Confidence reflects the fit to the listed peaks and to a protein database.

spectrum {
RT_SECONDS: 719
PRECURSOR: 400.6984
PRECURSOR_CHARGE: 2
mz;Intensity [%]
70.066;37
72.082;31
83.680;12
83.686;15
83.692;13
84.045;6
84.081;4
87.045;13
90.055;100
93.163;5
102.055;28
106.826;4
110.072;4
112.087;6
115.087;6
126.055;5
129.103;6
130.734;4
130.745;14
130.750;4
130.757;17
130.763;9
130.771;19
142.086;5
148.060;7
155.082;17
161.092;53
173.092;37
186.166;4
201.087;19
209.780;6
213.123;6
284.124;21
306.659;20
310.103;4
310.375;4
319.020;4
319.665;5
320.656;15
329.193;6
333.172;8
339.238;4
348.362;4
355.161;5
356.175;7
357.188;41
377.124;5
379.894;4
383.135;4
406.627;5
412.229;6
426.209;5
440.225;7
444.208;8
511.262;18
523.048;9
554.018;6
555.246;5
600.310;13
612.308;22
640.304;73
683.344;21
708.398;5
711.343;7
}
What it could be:
#1 AERPGEAA, probability 0.95
Monoisotopic mass: 799.3824 Da | Precursor error: -0.2 ppm | Matched intensity: 64% | Bond coverage: 5 of 7 | Species: Homo sapiens
Assigned peaks: [(90.055, "y1"), (161.092, "y2"), (444.208, "y5"), (600.310, "y6"), (201.087, "b2"), (357.188, "b3"), (511.262, "b5"), (640.304, "b6"), (320.656, "b6++"), (711.343, "b7"), (356.175, "b7++"), (173.092, "a2"), (329.193, "a3"), (612.308, "a6"), (683.344, "a7"), (155.082, "int. PG"), (284.124, "int. PGE"), (355.161, "int. PGEA"), (440.225, "int. ERPG"), (70.066, "immonium P"), (84.045, "immonium E-H2O"), (102.055, "immonium E"), (112.087, "immonium R-NH3")]

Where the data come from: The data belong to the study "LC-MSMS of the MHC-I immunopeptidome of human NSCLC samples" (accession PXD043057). Species of origin: Homo sapiens. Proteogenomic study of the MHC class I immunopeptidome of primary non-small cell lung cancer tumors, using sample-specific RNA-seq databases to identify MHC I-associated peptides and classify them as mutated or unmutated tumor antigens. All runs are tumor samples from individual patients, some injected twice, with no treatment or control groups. Experimental condition: material: lung tumor tissue; clinical group: non-small cell lung carcinoma; extract: MHC class I immunoprecipitation (W6/32), eluted peptides. No enzymatic digestion preceded the measurement of these peptides. Data acquired on orbitrap.